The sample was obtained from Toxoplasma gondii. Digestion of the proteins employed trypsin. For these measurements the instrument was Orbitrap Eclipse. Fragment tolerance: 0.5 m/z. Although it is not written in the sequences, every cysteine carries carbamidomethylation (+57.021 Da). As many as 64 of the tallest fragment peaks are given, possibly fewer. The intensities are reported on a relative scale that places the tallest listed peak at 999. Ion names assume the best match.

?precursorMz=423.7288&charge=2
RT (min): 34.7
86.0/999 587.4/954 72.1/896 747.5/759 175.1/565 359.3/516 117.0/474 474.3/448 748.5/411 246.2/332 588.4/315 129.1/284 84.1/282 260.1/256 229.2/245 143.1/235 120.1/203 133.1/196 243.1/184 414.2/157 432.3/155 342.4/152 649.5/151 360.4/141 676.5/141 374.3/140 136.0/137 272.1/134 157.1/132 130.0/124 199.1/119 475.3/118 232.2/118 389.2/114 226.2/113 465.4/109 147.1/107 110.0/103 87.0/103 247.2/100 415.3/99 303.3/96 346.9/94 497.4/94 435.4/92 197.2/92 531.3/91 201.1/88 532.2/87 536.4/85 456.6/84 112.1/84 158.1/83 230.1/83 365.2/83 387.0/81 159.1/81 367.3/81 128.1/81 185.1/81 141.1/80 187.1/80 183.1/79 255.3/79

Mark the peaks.
175.1 [y1 +R] | 246.2 [y2 +A] | 359.3 [y3 +L] | 474.3 [y4 +D] | 587.4 [y5 +L] | 747.5 [y6 +C] | 374.3 [y6^2] | 260.1 [b2 +VC] | 157.1 [y1-18] | 232.2 [a2] | 86.0 [immonium L/I] | 360.4 [y3+i] | 475.3 [y4+i] | 588.4 [y5+i] | 748.5 [y6+i]

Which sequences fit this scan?
* VCLDLAR [confident]

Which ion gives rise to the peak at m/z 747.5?
That's y6 at m/z 747.5, in other words the last 6 residues (CLDLAR), charge 1+.

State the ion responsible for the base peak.
The ion immonium L/I gives the peak at m/z 86.0; it corresponds to the immonium ion of leucine or isoleucine.

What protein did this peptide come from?
NADH:ubiquinone reductase (non-electrogenic) (NDH2-I, A0A125YSM7), residues 382 to 388.